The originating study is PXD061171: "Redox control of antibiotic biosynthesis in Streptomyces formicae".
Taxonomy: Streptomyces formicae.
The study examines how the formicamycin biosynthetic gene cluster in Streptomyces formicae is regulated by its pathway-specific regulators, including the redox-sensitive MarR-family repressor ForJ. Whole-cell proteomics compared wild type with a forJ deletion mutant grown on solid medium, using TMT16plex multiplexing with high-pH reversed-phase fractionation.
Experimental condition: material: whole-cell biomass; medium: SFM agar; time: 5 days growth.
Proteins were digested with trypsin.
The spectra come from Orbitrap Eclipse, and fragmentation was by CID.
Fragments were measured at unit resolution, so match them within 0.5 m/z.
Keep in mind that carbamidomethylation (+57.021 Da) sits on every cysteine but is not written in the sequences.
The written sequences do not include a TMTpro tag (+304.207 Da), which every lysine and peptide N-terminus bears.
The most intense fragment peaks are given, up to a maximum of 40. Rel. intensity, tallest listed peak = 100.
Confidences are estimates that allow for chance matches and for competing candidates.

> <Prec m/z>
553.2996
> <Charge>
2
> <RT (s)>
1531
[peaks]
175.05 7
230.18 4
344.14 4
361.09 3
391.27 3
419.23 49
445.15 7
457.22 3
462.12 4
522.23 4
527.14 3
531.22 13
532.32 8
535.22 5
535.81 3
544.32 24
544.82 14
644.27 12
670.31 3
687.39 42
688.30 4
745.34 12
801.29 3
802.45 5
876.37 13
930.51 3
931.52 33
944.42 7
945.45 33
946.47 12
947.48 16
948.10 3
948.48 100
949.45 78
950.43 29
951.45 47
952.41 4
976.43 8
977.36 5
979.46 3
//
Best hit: NPQTGER (99%)
Mods: only the fixed ones; Calculated mass: 1104.5848 Da; Matched intensity: 33%; Cleavages seen: 5 of 6; Measured neutral mass: 1104.585 Da; Stretches of unproven order: P2-Q3
Peak annotations: 175.05 is y1, 361.09 is y3, 391.27 is a1, 419.23 is b1, 445.15 is y4-NH3, 462.12 is y4, 544.32 is precursor-H2O(2+), 644.27 is b3, 670.31 is y6-NH3, 687.39 is y6, 688.30 is y6 isotope, 745.34 is b4, 802.45 is b5, 931.52 is b6